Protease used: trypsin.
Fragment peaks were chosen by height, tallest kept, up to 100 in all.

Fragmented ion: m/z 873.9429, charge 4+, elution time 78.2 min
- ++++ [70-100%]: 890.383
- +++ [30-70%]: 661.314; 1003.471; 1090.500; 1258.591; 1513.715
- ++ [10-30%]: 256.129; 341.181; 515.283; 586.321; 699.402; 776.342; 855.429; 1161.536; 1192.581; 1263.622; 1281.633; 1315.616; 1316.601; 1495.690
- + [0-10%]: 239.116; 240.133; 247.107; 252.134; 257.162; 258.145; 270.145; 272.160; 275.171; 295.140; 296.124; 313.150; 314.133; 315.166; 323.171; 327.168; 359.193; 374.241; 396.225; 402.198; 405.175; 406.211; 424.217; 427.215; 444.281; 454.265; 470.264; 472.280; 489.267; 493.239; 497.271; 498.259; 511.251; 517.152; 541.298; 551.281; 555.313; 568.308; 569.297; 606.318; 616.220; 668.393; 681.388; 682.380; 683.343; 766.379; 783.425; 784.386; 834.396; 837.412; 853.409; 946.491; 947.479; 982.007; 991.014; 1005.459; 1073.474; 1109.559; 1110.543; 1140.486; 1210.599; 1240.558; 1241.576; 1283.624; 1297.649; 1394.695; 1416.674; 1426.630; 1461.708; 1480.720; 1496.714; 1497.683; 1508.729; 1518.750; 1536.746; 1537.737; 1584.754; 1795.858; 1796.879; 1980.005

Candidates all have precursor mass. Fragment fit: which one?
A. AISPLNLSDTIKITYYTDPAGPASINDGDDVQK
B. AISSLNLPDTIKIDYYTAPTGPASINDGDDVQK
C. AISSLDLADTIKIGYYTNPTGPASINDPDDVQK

B, which is AISSLNLPDTIKIDYYTAPTGPASINDGDDVQK. Compare the matched b and y ions: 12 for A, 19 for B and 7 for C.

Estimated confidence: very strong, 99%
Fragment assignments:
internal-TAP-H2O	252.134
internal-PTG	256.129
y2-H2O	257.162
y2-NH3	258.145
internal-TAP	270.145
b3	272.160
y2	275.171
internal-PDT-H2O	296.124
internal-GPAS	313.150
internal-PDT	314.133
internal-SLN	315.166
internal-APTG	327.168
b4-H2O	341.181
b4	359.193
y3	374.241
internal-SSLN	402.198
internal-PTGPA	424.217
internal-LPDT	427.215
a5	444.281
b5-H2O	454.265
b5	472.280
y4	489.267
y9-H2O++	493.239
internal-PTGPAS	511.251
internal-PDTIK	555.313
b6-H2O	568.308
b6-NH3	569.297
b6	586.321
y6	661.314
internal-PDTIKI	668.393
b7-H2O	681.388
b7-NH3	682.380
b7	699.402
y7	776.342
y17-H2O++	834.396
y8	890.383
b17-NH3++	946.491
b18-NH3++	982.007
y9	1003.471
y10-NH3	1073.474
y10	1090.500
b21-NH3++	1109.559
y11	1161.536
y12-NH3	1241.576
y12	1258.591
y13	1315.616
y14	1416.674
y15-H2O	1495.690
y15	1513.715
y16	1584.754